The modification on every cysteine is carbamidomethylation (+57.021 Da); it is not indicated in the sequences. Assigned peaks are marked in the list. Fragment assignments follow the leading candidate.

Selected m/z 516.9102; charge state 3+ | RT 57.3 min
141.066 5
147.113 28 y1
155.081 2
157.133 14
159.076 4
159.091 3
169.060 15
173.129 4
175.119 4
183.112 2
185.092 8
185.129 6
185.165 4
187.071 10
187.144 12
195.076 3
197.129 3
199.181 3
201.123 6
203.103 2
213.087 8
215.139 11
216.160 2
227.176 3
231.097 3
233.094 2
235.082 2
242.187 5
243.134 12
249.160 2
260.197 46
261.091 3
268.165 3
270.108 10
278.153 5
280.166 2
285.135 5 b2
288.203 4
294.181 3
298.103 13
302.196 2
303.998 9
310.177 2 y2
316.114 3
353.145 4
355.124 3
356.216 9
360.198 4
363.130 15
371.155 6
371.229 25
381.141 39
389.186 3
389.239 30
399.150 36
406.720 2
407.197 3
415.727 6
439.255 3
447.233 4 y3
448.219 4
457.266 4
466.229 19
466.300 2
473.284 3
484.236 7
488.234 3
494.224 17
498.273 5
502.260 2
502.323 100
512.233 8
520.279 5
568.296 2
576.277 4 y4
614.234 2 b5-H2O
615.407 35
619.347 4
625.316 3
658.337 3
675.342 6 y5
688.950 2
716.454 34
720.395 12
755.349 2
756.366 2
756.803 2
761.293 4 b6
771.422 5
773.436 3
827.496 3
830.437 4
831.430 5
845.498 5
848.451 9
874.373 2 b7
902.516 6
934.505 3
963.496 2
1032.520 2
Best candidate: FHTMDELVEHYK
P(correct): 90%
Also possible: none
Mods: none; Elemental formula: C70H101N17O21S; Error: +0.6 ppm; Cleavages seen: 7 of 11; Protein match: NCK adaptor protein 2 (NCK2, F6QSD9); Position in protein: 371-382; Species: Bos taurus; Observed mass: 1547.709 Da; Residues the ladder does not order: F1-H2, T3-E6
Likely also present: EGETIIELK/2 at m/z 516.29, with b2 (187.07); y2 (260.20); b3 (316.11); y3 (389.24); y4 (502.32); y5 (615.41); y6 (716.45); y7 (845.50); y8 (902.52)

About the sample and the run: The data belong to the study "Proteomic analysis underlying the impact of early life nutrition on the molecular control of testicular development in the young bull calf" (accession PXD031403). The biological material was derived from Bos taurus. Sample conditions: material: testes parenchyma. Protease: trypsin. The peptide ions were fragmented by HCD; the mass spectrometer was Q Exactive.